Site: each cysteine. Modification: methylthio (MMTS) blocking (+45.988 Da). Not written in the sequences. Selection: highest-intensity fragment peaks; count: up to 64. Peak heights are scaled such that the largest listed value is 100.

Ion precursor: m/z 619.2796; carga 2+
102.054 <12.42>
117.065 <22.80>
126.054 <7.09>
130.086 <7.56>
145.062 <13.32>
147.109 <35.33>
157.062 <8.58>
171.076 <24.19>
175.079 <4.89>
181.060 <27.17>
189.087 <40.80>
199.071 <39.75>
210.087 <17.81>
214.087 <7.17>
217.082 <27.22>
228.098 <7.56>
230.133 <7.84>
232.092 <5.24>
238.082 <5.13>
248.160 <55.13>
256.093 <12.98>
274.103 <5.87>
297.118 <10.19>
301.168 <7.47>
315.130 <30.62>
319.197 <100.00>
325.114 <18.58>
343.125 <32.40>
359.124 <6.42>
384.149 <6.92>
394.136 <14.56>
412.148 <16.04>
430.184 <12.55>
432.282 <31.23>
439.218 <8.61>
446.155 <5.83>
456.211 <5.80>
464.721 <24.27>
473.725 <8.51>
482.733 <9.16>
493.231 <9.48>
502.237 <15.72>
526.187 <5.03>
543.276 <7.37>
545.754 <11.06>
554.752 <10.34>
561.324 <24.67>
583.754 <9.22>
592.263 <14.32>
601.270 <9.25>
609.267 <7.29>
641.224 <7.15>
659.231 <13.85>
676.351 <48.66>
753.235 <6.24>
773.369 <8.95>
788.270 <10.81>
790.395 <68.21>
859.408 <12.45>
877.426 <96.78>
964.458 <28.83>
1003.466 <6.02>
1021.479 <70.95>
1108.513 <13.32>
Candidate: ESGSSNDEIATK 0.99
Elemental formula: C48H80N14O24 | Theoretical neutral mass: 1236.5470 Da | Mass error: -1.9 ppm | Intensity explained: 69% | Cleavages seen: 10 of 11 | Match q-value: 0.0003 | Taxon: Heligmosomoides polygyrus | Precursor neutral mass: 1236.545 Da | Residues whose order the peaks leave open: T11-K12
Assignments: 319.197 = y3 | 877.426 = y8 | 1021.479 = y10 | 790.395 = y7 | 248.160 = y2 | 676.351 = y6 | 189.087 = a2 | 199.071 = b2-H2O | 343.125 = b4-H2O | 432.282 = y4 | 964.458 = y9 | 217.082 = b2 | 561.324 = y5 | 117.065 = int SG-CO | 502.237 = y10-H2O^2 | 659.231 = b7-H2O | 145.062 = int SG | 1108.513 = y11 | 256.093 = b3-H2O | 859.408 = y8-H2O | 102.054 = a1 | 545.754 = y11-H2O^2 | 788.270 = b8-H2O | 482.733 = y9^2 | 773.369 = y7-NH3 | 439.218 = y8^2 | 473.725 = y9-H2O^2 | 130.086 = y1-NH3 | 1003.466 = y10-H2O | 274.103 = b3 | 446.155 = int SNDE | 232.092 = int SGS

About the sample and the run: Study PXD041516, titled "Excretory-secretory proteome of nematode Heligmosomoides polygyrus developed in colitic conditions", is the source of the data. The sample was taken from Heligmosomoides polygyrus bakeri. L4 larvae collected 6 days post infection, cultured in vitro by sex; excretory-secretory proteins trypsin digested; LC-MS/MS on LTQ Orbitrap Elite (HCD); Mascot search against NCBInr Nematoda. Sample details: material: excretory-secretory products; time: L4 stage (6 days post infection). The sample was digested using trypsin. The data come from LTQ Orbitrap Elite.